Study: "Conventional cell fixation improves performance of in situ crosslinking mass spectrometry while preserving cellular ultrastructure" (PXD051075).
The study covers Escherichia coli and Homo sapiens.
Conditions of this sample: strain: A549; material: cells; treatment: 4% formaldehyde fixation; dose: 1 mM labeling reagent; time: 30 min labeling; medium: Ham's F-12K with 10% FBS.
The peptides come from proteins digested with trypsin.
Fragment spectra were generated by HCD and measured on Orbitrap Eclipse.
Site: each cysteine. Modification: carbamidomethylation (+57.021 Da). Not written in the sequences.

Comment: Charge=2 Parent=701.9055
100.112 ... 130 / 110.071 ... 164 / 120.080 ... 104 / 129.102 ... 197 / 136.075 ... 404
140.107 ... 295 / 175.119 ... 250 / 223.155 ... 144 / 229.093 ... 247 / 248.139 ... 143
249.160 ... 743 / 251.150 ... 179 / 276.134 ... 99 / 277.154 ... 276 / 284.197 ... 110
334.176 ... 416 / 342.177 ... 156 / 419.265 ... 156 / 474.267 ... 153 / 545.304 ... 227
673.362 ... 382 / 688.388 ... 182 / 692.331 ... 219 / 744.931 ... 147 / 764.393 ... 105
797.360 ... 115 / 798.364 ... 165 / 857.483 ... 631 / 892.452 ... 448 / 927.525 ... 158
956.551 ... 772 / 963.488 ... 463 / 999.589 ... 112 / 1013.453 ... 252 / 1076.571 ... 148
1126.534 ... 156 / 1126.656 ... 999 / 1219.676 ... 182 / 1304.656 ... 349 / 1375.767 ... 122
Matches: {"YIGIVK[Propionyl]QAGLER": "90%"}
Elemental formula: C64H107N17O18
Matched intensity: 50%
Bond coverage: 8 of 11
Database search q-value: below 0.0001
Taxon: Homo sapiens
Residues whose order the peaks leave open: Y1-I2, G9-E11
Explained peaks: [(175.119, "y1"), (474.267, "y4"), (545.304, "y5"), (673.362, "y6"), (857.483, "y7"), (956.551, "y8"), (1126.656, "y10"), (277.154, "b2"), (334.176, "b3"), (249.160, "a2"), (284.197, "internal-VK[Propionyl]"), (136.075, "immonium Y")]